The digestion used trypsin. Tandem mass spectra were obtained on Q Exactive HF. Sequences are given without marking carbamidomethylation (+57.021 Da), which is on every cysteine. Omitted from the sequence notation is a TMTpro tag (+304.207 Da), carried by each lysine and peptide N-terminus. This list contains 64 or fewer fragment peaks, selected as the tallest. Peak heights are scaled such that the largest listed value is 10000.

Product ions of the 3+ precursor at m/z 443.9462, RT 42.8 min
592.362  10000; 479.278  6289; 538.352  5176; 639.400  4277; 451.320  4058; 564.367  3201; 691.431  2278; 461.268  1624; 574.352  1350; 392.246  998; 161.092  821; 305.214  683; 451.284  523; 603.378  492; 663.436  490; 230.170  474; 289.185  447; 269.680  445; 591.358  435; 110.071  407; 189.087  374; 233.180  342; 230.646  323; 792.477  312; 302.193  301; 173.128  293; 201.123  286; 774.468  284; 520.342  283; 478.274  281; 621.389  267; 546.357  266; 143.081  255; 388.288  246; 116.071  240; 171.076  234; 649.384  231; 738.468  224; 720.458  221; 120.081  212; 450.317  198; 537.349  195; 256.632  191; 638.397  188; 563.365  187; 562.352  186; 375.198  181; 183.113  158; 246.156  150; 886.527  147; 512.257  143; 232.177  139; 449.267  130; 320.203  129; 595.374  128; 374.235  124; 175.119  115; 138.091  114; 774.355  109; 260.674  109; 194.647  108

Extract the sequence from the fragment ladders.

In neutral form, the 3+ precursor at m/z 443.9462 has a mass of 1328.817 Da.

y ladder from the C-terminus, baseline water + proton = 19.018:
y1 451.320: +432.302 = K(+304.21)
y2 538.352: +87.032 = S
y3 639.400: +101.048 = T
y4 738.468: +99.068 = V
Gap between the last y ion and the whole peptide (MH+): 591.36 = possibly M + R, after taking off the terminal +304.21

Take a proton (1.007) as the start and read the b series from the N-terminus:
b1 392.246: +391.239 = S with the terminal +304.21
b2 479.278: +87.032 = S
b3 592.362: +113.084 = L/I
b4 691.431: +99.069 = V
b5 792.477: +101.046 = T
Step from the final b ion to the whole peptide (MH+ - H2O): 519.34 = possibly K(+304.21) + S

Peptide match SSLVTSK; calc. mass 1328.816 Da. The masses do not tell L from I, so that choice is not read from the ladders.

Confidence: 99%
Fragment annotation: 451.320 [y1]; 538.352 [y2]; 269.680 [y2²⁺]; 639.400 [y3]; 320.203 [y3²⁺]; 738.468 [y4]; 392.246 [b1]; 479.278 [b2]; 592.362 [b3]; 691.431 [b4]; 792.477 [b5]; 520.342 [y2-H2O]; 260.674 [y2-H2O²⁺]; 621.389 [y3-H2O]; 720.458 [y4-H2O]; 461.268 [b2-H2O]; 574.352 [b3-H2O]; 774.468 [b5-H2O]; 451.284 [a2]; 564.367 [a3]; 663.436 [a4]; 161.092 [internal-TS-CO]; 171.076 [internal-TS-H2O]; 173.128 [internal-SL-CO]; 183.113 [internal-SL-H2O]; 189.087 [internal-TS]; 201.123 [internal-SL]; 305.214 [cleaved tag]